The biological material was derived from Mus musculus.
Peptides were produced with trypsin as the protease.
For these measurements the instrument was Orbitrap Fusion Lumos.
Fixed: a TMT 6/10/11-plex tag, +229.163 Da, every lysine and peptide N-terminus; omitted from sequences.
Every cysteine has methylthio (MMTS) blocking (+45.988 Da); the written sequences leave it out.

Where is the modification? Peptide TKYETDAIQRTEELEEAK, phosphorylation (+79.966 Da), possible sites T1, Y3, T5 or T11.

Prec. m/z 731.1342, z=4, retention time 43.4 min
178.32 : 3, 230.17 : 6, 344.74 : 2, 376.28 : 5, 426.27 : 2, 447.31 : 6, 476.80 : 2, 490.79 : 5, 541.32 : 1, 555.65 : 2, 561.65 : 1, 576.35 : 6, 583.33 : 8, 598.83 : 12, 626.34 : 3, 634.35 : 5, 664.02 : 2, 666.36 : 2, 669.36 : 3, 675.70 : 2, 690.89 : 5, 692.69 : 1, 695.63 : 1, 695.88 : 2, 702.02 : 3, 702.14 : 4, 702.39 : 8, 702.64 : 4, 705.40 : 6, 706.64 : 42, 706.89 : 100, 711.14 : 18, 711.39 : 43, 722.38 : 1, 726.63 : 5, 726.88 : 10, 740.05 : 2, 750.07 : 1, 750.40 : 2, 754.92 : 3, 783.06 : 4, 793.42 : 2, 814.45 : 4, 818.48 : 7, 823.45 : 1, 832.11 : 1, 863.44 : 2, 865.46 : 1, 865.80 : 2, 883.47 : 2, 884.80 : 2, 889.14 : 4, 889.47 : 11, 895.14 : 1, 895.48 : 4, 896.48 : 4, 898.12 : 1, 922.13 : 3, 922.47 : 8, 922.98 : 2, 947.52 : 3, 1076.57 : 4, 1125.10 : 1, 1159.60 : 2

When tested against b(6)(2+) at 598.83, b(7)(2+) at 634.35 and b(8)(2+) at 690.89, the placement at T11 holds and the placement at T5 does not. The observation of b(4)(2+) at 490.79, b(6)(2+) at 598.83 and b(8)(2+) at 690.89 is consistent with T11 and inconsistent with Y3. Checked against b(4)(2+) at 490.79, b(6)(2+) at 598.83 and b(8)(2+) at 690.89: T11 fits, no fit for T1. Answer: T11 (TKYETDAIQRT[Phospho]EELEEAK).

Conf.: very high
Labelled peaks: intact tag 230.17 | b(2)(2+) 344.74 | y(1) 376.28 | b(3)(2+) 426.27 | y(2) 447.31 | b(4)(2+) 490.79 | b(5)(2+) 541.32 | b(10)(3+) 555.65 | y(3) 576.35 | b(6)(2+) 598.83 | b(7)(2+) 634.35 | b(8)(2+) 690.89 | b(13)(3+) 702.02 | y(4) 705.40 | prec-H3PO4(4+) 706.64 | prec-H3PO4(4+) iso1 706.89 | y(10)-H3PO4(2+) 722.38 | prec-H2O(4+) 726.63 | prec-NH3(4+) 726.88 | b(9)(2+) 754.92 | y(12)-H3PO4(2+) 814.45 | y(5) 818.48 | y(12)(2+) 863.44 | y(6) 947.52 | y(7) 1076.57 | y(8)-H3PO4 1159.60